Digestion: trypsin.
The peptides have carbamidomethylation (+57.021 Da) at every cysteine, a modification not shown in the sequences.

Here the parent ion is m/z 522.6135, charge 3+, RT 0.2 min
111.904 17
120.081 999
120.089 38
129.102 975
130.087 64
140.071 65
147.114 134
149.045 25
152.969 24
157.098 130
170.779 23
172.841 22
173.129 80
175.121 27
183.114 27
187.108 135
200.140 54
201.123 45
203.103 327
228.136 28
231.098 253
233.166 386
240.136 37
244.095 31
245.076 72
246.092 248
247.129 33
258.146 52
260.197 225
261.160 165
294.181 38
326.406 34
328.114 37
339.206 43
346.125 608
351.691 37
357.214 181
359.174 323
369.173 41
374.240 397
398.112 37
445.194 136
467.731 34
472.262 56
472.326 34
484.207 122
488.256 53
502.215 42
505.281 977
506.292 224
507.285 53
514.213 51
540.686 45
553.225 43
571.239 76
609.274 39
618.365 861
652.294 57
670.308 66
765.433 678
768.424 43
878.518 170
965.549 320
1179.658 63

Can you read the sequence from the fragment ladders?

In neutral form, the 3+ precursor at m/z 522.6135 has a mass of 1564.819 Da.

For the y series, read from the C-terminus and start from water plus a proton (19.018):
y1 147.114: +128.096 = K
y2 260.197: +113.083 = L/I
y3 374.240: +114.043 = N
y4 505.281: +131.041 = M
y5 618.365: +113.084 = L/I
y6 765.433: +147.068 = F
y7 878.518: +113.085 = L/I
y8 965.549: +87.031 = S
Delta mass, final y ion to intact peptide (MH+): 600.28 = a stretch that the mass alone does not identify

Starting from a proton (1.007), the b series reads from the N-terminus:
b(n) 157.098: +156.091 = a gap, perhaps R, or G + V
b(n) 258.146: +101.048 = T
b(n) 502.215: +244.069 = a gap, perhaps D + E, or M(+15.99) + P

b 502.215 plus y 965.549 differs from the neutral mass plus two protons by 99.07 = V

These singly charged ions give only part of the sequence: <156.091>T<244.069>VSLFLMNLK. Any L could be I.

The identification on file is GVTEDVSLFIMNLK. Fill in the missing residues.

156.091 Da is GV, whose residues add up to 156.090.
244.069 Da is ED, whose residues add up to 244.070.
Total: 1564.817 Da calculated, 1564.819 Da from the precursor.

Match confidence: high
Ion assignments: [(120.081, "imm F"), (129.102, "a2"), (130.087, "y1-NH3"), (147.114, "y1"), (157.098, "b2"), (173.129, "int(VT-CO)"), (183.114, "int(VT-H2O)"), (187.108, "int(VS)"), (200.140, "int(NL-CO)"), (201.123, "int(VT)"), (203.103, "int(TE-CO)"), (228.136, "int(NL)"), (231.098, "int(TE)"), (233.166, "int(LF-CO)"), (240.136, "b3-H2O"), (245.076, "int(ED)"), (246.092, "int(MN)"), (258.146, "b3"), (260.197, "y2"), (261.160, "int(LF)"), (328.114, "int(TED-H2O)"), (346.125, "int(TED)"), (357.214, "y3-NH3"), (359.174, "int(IMN)"), (369.173, "b4-H2O"), (374.240, "y3"), (445.194, "int(VTED)"), (472.262, "int(IMNL)"), (484.207, "b5-H2O"), (488.256, "y4-NH3"), (502.215, "b5"), (505.281, "y4"), (618.365, "y5"), (670.308, "b7-H2O"), (765.433, "y6"), (878.518, "y7"), (965.549, "y8")]